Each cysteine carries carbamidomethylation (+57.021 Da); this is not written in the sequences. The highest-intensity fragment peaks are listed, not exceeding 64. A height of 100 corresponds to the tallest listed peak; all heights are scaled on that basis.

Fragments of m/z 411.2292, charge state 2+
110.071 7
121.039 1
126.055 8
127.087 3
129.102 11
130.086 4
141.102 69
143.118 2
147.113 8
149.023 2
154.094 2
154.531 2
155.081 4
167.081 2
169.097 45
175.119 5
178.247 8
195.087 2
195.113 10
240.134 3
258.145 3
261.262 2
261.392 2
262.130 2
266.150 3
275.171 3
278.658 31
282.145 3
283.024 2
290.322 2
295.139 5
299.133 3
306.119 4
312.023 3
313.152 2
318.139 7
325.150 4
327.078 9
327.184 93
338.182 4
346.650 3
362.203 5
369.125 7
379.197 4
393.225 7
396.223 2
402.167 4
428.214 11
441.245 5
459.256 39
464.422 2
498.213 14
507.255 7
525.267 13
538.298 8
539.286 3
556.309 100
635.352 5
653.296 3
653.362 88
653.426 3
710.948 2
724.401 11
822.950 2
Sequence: PAPPPSQK (almost certain, 99%)
Modified residues: none
Theoretical neutral mass: 820.4443 Da
Bond coverage: 7 of 7
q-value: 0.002
Source protein: Target of Nesh-SH3 (ABI3BP, Q7Z7G0)
Position in protein: 98-105
Species: Homo sapiens
Residues whose order the peaks leave open: none
Assignments:
129.102 y1-H2O+
130.086 y1-NH3+
141.102 a2+
147.113 y1+
169.097 b2+
195.113 PP internal
258.145 y2-NH3+
266.150 b3+
275.171 y2+
278.658 y5++
282.145 PPS internal
295.139 PSQ-H2O internal
313.152 PSQ internal
327.184 y6++
362.203 y3+
379.197 PPPS internal
441.245 y4-H2O+
459.256 y4+
507.255 PPPSQ internal
538.298 y5-H2O+
539.286 y5-NH3+
556.309 y5+
635.352 y6-H2O+
653.362 y6+
724.401 y7+

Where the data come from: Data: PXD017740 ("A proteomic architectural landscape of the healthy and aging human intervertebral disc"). Source species: Homo sapiens. Spatial proteomics of human lumbar intervertebral discs from a young and an aged cadaver, sampling 11 locations (outer and inner annulus fibrosus, nucleus pulposus and transition zone) across three disc levels to build a reference proteome and describe age-related changes. Sample conditions: material: intervertebral disc; extract: 4M guanidine hydrochloride extract, tryptic peptides; fraction: high pH reversed-phase fraction 2. The digest was prepared with trypsin. Precursors were fragmented using HCD; instrument: Orbitrap Fusion Lumos.